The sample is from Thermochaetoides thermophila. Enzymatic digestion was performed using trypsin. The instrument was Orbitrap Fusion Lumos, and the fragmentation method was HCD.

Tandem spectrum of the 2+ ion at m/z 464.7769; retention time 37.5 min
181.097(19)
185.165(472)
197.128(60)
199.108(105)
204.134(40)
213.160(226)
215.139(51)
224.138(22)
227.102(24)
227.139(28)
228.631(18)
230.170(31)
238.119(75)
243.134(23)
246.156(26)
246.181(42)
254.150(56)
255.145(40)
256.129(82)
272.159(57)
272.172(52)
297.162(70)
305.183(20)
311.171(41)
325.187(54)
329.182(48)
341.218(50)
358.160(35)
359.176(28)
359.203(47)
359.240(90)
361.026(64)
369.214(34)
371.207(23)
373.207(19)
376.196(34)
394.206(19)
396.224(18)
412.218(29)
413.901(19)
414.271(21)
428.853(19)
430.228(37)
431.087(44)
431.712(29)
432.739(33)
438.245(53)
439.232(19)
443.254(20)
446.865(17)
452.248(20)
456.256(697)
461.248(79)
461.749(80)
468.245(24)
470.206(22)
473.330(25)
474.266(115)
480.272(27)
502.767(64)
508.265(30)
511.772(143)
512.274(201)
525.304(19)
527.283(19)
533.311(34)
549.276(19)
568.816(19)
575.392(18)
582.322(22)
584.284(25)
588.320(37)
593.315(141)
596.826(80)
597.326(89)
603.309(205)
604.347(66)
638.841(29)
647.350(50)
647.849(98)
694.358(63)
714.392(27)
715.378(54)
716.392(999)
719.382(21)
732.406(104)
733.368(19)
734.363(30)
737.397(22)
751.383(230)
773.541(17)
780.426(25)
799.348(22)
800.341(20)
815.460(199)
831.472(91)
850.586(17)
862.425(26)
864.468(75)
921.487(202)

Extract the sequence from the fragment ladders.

The precursor m/z of 464.7769 at charge 2+ translates to a neutral mass of 927.539 Da.

y ladder, read from the C-terminal end, beginning with water plus a proton (19.018):
y2 246.156: +227.138 = a mass that would fit A + R, or L/I + N, or Q + V
y3 359.240: +113.084 = L/I
y4 474.266: +115.026 = D
y5 603.309: +129.043 = E
y6 716.392: +113.083 = L/I
y7 815.460: +99.068 = V
Last y ion to MH+: 113.09 = L/I

Putting the steps together: LVLEDL[227.138]. This is not a full sequence. Each L may be isoleucine.

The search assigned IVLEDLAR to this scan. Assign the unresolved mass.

AR weighs 227.138, for the gap of 227.138.
Peptide mass: 927.539 Da (calculated).

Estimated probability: 99%
Peaks accounted for:
a(2) 185.165
b(2) 213.160
int. LE-CO 215.139
y(4)-H2O^2 228.631
int. LE 243.134
y(2) 246.156
int. LED 358.160
y(3) 359.240
y(4)-H2O 456.256
y(4) 474.266
y(5) 603.309
y(6) 716.392
y(7) 815.460